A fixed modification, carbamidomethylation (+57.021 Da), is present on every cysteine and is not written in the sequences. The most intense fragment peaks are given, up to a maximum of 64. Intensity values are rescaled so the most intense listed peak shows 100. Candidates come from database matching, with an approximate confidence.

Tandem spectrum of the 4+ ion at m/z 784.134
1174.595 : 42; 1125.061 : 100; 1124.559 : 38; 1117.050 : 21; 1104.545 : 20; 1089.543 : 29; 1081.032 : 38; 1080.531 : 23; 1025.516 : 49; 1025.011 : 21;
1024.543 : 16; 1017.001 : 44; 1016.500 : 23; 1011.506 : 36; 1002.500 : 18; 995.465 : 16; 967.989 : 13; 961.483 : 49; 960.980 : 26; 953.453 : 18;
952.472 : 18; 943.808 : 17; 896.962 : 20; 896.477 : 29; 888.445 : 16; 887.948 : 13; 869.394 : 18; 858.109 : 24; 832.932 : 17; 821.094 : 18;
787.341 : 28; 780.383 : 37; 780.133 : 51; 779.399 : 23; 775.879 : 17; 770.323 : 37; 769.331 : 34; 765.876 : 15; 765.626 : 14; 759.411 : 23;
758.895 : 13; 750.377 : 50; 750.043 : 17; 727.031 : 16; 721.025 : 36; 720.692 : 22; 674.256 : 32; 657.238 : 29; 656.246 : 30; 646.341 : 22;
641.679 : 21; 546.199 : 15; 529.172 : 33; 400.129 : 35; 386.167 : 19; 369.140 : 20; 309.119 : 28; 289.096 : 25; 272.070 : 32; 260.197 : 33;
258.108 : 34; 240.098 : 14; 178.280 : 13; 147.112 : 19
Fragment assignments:
1125.061 → y18++ 13C
750.377 → y12-NH3++
1025.516 → y16++ 13C
961.483 → y15++ 13C
1017.001 → y16-NH3++ 13C
1124.559 → y18++
1081.032 → y17-NH3++ 13C
400.129 → b3-NH3
258.108 → int QE
769.331 → b6-H2O
260.197 → y2
529.172 → b4-NH3
674.256 → b5
272.070 → b2-NH3
656.246 → b5-H2O
896.477 → y7
787.341 → b6
960.980 → y15++
289.096 → b2
1080.531 → y17-NH3++
1016.500 → y16-NH3++
646.341 → y5
1025.011 → y16++
147.112 → y1
386.167 → int QEQ
952.472 → y15-NH3++
750.043 → y18+++
888.445 → y14-NH3++ 13C
1024.543 → y8
546.199 → b4
240.098 → int QE-H2O
887.948 → y14-NH3++
758.895 → y12++
Match: QCQEQIVAQQEQFHNQIQHIQEEIK
Reliability: very strong, 99%
Modifications: only the fixed ones | Theoretical neutral mass: 3132.5047 Da | Share of listed intensity explained: 58% | Taxon: Homo sapiens | Measured neutral mass: 3132.507 Da | Order not shown by the fragments: Q1-C2, Q3-E4, A8-Q9, E11-F13, H14-I17, H19-I20, Q21-E23

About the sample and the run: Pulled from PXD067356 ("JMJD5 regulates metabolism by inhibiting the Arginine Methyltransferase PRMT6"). Species listed for the study: Homo sapiens and Mus musculus. Sample details: genotype: JMJD5 catalytically dead mutant. Protease: trypsin. Fragmentation was carried out by HCD, with Orbitrap Fusion Lumos as the instrument.